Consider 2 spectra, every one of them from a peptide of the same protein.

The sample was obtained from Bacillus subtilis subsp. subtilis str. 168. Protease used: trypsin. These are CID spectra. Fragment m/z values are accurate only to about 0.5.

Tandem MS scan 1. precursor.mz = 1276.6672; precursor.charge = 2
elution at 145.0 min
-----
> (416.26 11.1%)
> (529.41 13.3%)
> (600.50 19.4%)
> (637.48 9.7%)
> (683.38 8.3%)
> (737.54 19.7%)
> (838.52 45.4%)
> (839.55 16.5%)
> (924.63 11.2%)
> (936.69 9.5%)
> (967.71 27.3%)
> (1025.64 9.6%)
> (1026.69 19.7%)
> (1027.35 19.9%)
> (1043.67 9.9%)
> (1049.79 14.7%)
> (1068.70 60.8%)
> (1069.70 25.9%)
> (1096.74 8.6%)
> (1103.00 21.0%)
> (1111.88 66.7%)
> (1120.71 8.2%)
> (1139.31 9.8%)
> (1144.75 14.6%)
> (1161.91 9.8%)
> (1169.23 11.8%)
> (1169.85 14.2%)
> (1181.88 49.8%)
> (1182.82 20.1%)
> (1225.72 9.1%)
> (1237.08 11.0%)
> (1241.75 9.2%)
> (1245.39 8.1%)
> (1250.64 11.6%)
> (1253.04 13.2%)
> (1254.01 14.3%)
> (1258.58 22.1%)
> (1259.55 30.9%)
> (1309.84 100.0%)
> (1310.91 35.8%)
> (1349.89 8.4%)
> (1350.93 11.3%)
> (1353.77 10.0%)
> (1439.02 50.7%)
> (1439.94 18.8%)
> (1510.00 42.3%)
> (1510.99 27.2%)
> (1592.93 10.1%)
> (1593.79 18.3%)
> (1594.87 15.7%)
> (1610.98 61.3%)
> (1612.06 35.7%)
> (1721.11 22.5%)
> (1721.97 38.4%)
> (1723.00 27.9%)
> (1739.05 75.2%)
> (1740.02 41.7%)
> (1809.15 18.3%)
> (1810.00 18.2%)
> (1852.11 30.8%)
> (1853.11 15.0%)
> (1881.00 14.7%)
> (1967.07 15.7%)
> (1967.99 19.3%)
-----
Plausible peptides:
  SQDGISLIQTAEGALTETHAILQR (confidence 99%)
Marked peaks:
-----
> (416.26 11.1%) <y3+>
> (529.41 13.3%) <y4+>
> (600.50 19.4%) <y5+>
> (637.48 9.7%) <?>
> (683.38 8.3%) <b7-H2O+>
> (737.54 19.7%) <y6+>
> (838.52 45.4%) <y7+>
> (839.55 16.5%) <y7+ 13C>
> (924.63 11.2%) <b9-H2O+>
> (936.69 9.5%) <?>
> (967.71 27.3%) <y8+>
> (1025.64 9.6%) <b10-H2O+>
> (1026.69 19.7%) <b10-NH3+ or y19++>
> (1027.35 19.9%) <?>
> (1043.67 9.9%) <b10+>
> (1049.79 14.7%) <?>
> (1068.70 60.8%) <y9+>
> (1069.70 25.9%) <y9+ 13C>
> (1096.74 8.6%) <b11-H2O+>
> (1103.00 21.0%) <?>
> (1111.88 66.7%) <y21++>
> (1120.71 8.2%) <?>
> (1139.31 9.8%) <?>
> (1144.75 14.6%) <?>
> (1161.91 9.8%) <?>
> (1169.23 11.8%) <y22++>
> (1169.85 14.2%) <?>
> (1181.88 49.8%) <y10+>
> (1182.82 20.1%) <y10+ 13C>
> (1225.72 9.1%) <b12-H2O+>
> (1237.08 11.0%) <?>
> (1241.75 9.2%) <?>
> (1245.39 8.1%) <?>
> (1250.64 11.6%) <?>
> (1253.04 13.2%) <?>
> (1254.01 14.3%) <?>
> (1258.58 22.1%) <?>
> (1259.55 30.9%) <?>
> (1309.84 100.0%) <y12+>
> (1310.91 35.8%) <y12+ 13C>
> (1349.89 8.4%) <?>
> (1350.93 11.3%) <?>
> (1353.77 10.0%) <b14-H2O+>
> (1439.02 50.7%) <y13+>
> (1439.94 18.8%) <y13+ 13C>
> (1510.00 42.3%) <y14+>
> (1510.99 27.2%) <y14+ 13C>
> (1592.93 10.1%) <y15-H2O+>
> (1593.79 18.3%) <?>
> (1594.87 15.7%) <?>
> (1610.98 61.3%) <y15+>
> (1612.06 35.7%) <y15+ 13C>
> (1721.11 22.5%) <y16-H2O+>
> (1721.97 38.4%) <y16-NH3+>
> (1723.00 27.9%) <y16-NH3+ 13C>
> (1739.05 75.2%) <y16+>
> (1740.02 41.7%) <y16+ 13C>
> (1809.15 18.3%) <?>
> (1810.00 18.2%) <?>
> (1852.11 30.8%) <y17+>
> (1853.11 15.0%) <y17+ 13C>
> (1881.00 14.7%) <?>
> (1967.07 15.7%) <?>
> (1967.99 19.3%) <?>
-----

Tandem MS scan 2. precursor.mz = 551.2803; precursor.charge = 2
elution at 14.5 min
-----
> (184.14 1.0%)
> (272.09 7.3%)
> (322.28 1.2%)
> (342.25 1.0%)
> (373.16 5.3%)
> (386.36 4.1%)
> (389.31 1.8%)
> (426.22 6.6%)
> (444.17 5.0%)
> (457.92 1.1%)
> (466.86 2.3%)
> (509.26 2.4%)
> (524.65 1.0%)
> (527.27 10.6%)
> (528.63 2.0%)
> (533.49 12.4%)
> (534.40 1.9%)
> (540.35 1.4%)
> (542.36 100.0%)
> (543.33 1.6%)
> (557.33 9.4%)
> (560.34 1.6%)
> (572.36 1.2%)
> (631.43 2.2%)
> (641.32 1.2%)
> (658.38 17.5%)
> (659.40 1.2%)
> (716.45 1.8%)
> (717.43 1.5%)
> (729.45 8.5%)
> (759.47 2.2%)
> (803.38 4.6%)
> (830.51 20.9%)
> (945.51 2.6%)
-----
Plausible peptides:
  [Carbamidomethyl]-VDTATPANQK (confidence 85%)
Marked peaks:
-----
> (184.14 1.0%) <?>
> (272.09 7.3%) <b2+>
> (322.28 1.2%) <?>
> (342.25 1.0%) <?>
> (373.16 5.3%) <b3+>
> (386.36 4.1%) <?>
> (389.31 1.8%) <?>
> (426.22 6.6%) <b4-H2O+>
> (444.17 5.0%) <b4+>
> (457.92 1.1%) <?>
> (466.86 2.3%) <?>
> (509.26 2.4%) <?>
> (524.65 1.0%) <?>
> (527.27 10.6%) <b5-H2O+>
> (528.63 2.0%) <?>
> (533.49 12.4%) <?>
> (534.40 1.9%) <?>
> (540.35 1.4%) <?>
> (542.36 100.0%) <precursor-H2O++>
> (543.33 1.6%) <?>
> (557.33 9.4%) <y5+>
> (560.34 1.6%) <?>
> (572.36 1.2%) <?>
> (631.43 2.2%) <?>
> (641.32 1.2%) <?>
> (658.38 17.5%) <y6+>
> (659.40 1.2%) <y6+ 13C>
> (716.45 1.8%) <?>
> (717.43 1.5%) <?>
> (729.45 8.5%) <y7+>
> (759.47 2.2%) <?>
> (803.38 4.6%) <?>
> (830.51 20.9%) <y8+>
> (945.51 2.6%) <y9+>
-----

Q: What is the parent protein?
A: Flagellin (hag, P02968).

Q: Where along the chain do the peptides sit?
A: SQDGISLIQTAEGALTETHAILQR (66-89), VDTATPANQK (144-153).

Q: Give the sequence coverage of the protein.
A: 34 of the 304 residues, or 11%.